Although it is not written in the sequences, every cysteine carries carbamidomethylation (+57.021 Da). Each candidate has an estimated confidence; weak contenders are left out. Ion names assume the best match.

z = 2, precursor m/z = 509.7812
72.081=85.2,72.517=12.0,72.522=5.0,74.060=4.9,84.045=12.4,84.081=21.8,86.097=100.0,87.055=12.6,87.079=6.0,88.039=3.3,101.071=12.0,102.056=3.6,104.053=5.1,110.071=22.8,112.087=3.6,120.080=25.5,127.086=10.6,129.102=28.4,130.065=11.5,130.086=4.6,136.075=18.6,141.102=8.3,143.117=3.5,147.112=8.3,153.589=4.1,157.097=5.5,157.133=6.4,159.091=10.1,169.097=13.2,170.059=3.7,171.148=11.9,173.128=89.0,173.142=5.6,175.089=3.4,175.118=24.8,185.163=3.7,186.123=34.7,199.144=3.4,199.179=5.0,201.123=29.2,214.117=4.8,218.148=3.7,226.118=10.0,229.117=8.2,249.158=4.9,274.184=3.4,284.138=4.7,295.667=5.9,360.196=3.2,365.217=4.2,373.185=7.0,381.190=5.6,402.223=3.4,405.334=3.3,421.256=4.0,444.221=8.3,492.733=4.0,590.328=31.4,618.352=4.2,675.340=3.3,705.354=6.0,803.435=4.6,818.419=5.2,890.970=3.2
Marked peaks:
- 147.11: y1 +K
- 218.15: y2 +A
- 365.22: y3 +F
- 590.33: y6 +PGA
- 295.67: y6++
- 705.35: y7 +D
- 201.12: b2 +SI
- 129.10: y1-H2O
- 130.09: y1-NH3
- 173.13: a2
- 226.12: internal-PGA
- 373.19: internal-PGAF
- 444.22: internal-PGAFA
- 84.08: K-NH3 immonium
- 86.10: L/I immonium
- 88.04: D immonium
- 120.08: F immonium
Proposed peptide: SILDPGAFAK (prob. 0.99)
Mods: none | Chemical formula: C47H75N11O14 | Calculated mass: 1017.5495 Da | Intensity explained: 47% | Backbone bonds with an ion: 6 of 9 | From protein: dTDP-glucose 4,6-dehydratase (rmlB, A0A0K2GGY4) | Species: Nitrospira moscoviensis | Order taken from the database: S1-I2, P5-A7

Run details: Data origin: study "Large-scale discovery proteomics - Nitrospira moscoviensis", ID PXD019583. Sample source (organism): Nitrospira moscoviensis. Soluble proteins: bead/sonication lysis, TCA precipitation, urea, DTT/IAM, trypsin, high pH RP fractionation (8 fractions). Membranes: French press, ultracentrifugation, DDM solubilisation, LysC/trypsin/chymotrypsin digests, Oasis HLB. Nano-LC DDA on Q Exactive Plus, duplicate injections. Sample conditions: run type: fraction series; strain: M-1; genome: NZ_CP011801.1; material: cells; medium: NOB mineral salts medium with nitrite; setting: membrane bioreactor, steady state; extract: soluble protein fraction, high pH reversed-phase fractionated; fraction: high pH fraction 6. Digestion: trypsin.